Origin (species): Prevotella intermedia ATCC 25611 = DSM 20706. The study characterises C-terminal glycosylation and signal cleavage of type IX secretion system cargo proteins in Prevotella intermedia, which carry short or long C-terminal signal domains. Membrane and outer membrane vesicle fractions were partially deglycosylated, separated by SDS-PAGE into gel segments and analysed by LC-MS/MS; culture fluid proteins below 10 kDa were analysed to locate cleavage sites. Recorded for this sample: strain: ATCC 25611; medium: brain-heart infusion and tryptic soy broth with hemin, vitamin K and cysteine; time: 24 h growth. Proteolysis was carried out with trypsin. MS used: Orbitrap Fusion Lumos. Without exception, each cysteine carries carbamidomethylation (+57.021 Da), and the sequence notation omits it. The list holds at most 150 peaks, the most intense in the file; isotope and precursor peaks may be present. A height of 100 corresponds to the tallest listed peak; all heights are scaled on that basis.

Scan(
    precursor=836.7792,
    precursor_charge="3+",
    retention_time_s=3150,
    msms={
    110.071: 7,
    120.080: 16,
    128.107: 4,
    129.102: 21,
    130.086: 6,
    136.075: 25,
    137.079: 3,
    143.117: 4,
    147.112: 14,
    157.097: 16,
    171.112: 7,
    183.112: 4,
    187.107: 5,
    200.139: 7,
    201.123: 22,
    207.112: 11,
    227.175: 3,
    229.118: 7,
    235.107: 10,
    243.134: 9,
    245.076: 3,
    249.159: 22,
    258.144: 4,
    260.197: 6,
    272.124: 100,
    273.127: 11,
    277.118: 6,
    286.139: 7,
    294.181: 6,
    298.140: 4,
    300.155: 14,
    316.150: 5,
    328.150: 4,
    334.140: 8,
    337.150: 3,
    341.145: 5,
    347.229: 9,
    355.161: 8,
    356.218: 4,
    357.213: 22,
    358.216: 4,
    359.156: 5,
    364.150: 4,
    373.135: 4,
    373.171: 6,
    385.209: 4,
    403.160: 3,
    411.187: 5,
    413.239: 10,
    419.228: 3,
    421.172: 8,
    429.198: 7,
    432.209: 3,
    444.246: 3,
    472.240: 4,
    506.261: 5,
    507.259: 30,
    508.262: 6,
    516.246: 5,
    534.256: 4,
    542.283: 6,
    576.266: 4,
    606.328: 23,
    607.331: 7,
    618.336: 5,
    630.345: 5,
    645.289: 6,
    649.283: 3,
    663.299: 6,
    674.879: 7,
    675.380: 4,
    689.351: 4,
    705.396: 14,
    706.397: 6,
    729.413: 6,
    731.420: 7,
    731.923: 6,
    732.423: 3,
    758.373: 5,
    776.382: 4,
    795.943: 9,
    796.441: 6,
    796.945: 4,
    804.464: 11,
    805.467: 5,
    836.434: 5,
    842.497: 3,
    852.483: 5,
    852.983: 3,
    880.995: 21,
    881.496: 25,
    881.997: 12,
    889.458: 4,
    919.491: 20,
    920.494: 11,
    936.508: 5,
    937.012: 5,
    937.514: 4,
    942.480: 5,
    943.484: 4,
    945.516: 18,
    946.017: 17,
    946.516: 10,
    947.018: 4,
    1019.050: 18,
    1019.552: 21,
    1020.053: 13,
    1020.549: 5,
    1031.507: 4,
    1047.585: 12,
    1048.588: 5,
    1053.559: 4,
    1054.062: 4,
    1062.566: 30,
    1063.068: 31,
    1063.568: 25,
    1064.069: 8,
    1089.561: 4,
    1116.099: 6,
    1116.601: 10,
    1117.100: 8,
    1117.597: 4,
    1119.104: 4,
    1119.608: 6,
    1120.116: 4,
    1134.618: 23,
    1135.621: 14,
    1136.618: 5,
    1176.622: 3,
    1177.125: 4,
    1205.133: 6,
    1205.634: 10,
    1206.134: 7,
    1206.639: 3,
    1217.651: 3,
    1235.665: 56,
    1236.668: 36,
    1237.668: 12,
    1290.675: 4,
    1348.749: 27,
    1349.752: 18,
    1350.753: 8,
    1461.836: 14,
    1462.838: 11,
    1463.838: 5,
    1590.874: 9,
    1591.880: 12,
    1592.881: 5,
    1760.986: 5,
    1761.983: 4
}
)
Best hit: VGDLSFEGLELITSKDVVVCSIK
Estimated confidence: 99%
Modified residues: only the fixed ones
Calculated monoisotopic mass: 2507.3193 Da
Precursor mass error: -1.4 ppm
Explained intensity: 84%
Bonds covered: 22 of 22
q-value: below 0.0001
Source protein: Large ribosomal subunit protein bL25 (rplY, A0A2M8TU77)
Organism: Prevotella intermedia
Fragment annotation:
120.080: Imm-F
129.102: a2
130.086: y1-NH3
143.117: int. GL-CO
147.112: y1
157.097: b2
171.112: int. GL
183.112: int. LS-H2O
201.123: int. LS
207.112: int. SF-CO
227.175: int. LI
229.118: int. DL
235.107: int. SF
243.134: int. LE
260.197: y2
272.124: b3
273.127: b3 isotope
277.118: int. FE
286.139: int. GDL
298.140: int. DLS-H2O
300.155: int. EGL
316.150: int. DLS
334.140: int. FEG
347.229: y3
356.218: int. LEL
357.213: a4
358.216: a4 isotope
364.150: int. SFE
373.171: int. GDLS
385.209: b4
413.239: int. GLEL
421.172: int. SFEG
429.198: int. EGLE
432.209: int. TSKD
444.246: a5
472.240: b5
507.259: y4
508.262: y4 isotope
606.328: y5
607.331: y5 isotope
618.336: y11^2
674.879: y12^2
675.380: y12^2 isotope
705.396: y6
706.397: y6 isotope
731.420: y13^2
731.923: y13^2 isotope
732.423: y13^2 2nd isotope
795.943: y14^2
796.441: y14^2 isotope
796.945: y14^2 2nd isotope
804.464: y7
805.467: y7 isotope
852.483: y15^2
852.983: y15^2 isotope
880.995: y16^2
881.496: y16^2 isotope
881.997: y16^2 2nd isotope
919.491: y8
920.494: y8 isotope
936.508: y17-H2O^2
937.012: y17-H2O^2 isotope
937.514: y17-H2O^2 2nd isotope
945.516: y17^2
946.017: y17^2 isotope
946.516: y17^2 2nd isotope
947.018: y17^2 3rd isotope
1019.050: y18^2
1019.552: y18^2 isotope
1020.053: y18^2 2nd isotope
1020.549: y18^2 3rd isotope
1047.585: y9
1048.588: y9 isotope
1053.559: y19-H2O^2
1054.062: y19-H2O^2 isotope
1062.566: y19^2
1063.068: y19^2 isotope
1063.568: y19^2 2nd isotope
1064.069: y19^2 3rd isotope
1116.601: y10-H2O
1117.597: y10-H2O isotope
1119.104: y20^2
1119.608: y20^2 isotope
1120.116: y20^2 2nd isotope
1134.618: y10
1135.621: y10 isotope
1136.618: y10 2nd isotope
1176.622: y21^2
1177.125: y21^2 isotope
1205.133: y22^2
1205.634: y22^2 isotope
1206.134: y22^2 2nd isotope
1206.639: y22^2 3rd isotope
1217.651: y11-H2O
1235.665: y11
1236.668: y11 isotope
1237.668: y11 2nd isotope
1348.749: y12
1349.752: y12 isotope
1350.753: y12 2nd isotope
1461.836: y13
1462.838: y13 isotope
1463.838: y13 2nd isotope
1590.874: y14
1591.880: y14 isotope
1592.881: y14 2nd isotope
1760.986: y16
1761.983: y16 isotope